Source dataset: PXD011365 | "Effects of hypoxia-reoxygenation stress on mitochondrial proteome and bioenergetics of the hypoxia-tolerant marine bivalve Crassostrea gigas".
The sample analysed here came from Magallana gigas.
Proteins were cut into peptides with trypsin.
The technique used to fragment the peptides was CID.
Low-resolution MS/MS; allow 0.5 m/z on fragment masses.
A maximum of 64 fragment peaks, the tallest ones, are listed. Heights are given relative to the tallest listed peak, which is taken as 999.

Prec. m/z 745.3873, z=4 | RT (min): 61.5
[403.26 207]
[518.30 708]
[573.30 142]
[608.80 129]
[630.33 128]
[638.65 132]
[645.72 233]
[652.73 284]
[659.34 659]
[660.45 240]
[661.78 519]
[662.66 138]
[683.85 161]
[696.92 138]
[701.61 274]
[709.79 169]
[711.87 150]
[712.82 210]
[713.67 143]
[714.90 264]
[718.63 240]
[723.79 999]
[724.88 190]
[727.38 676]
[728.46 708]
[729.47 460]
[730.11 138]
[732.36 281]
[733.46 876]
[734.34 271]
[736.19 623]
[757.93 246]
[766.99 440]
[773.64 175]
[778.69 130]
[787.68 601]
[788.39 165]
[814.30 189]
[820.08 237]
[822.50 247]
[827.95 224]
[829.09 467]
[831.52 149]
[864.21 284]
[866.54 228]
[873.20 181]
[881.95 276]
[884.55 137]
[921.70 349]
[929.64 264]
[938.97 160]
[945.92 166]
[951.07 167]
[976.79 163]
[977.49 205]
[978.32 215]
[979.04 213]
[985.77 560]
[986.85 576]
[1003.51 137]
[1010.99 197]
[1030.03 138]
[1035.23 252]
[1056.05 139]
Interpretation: VSADRLTSVTWTEPIPQGATIQESTYK [strong]
Modified residues: none
Chemical formula: C131H208N34O45
Calculated monoisotopic mass: 2977.5033 Da
Share of listed intensity explained: 20%
Identified fragments: 718.63 is y(13)++; 766.99 is y(14)++; 831.52 is y(15)++; 881.95 is y(16)++; 929.64 is b(9); 608.80 is b(11)++; 659.34 is b(12)++; 723.79 is b(13)++; 829.09 is b(15)++; 1056.05 is b(20)++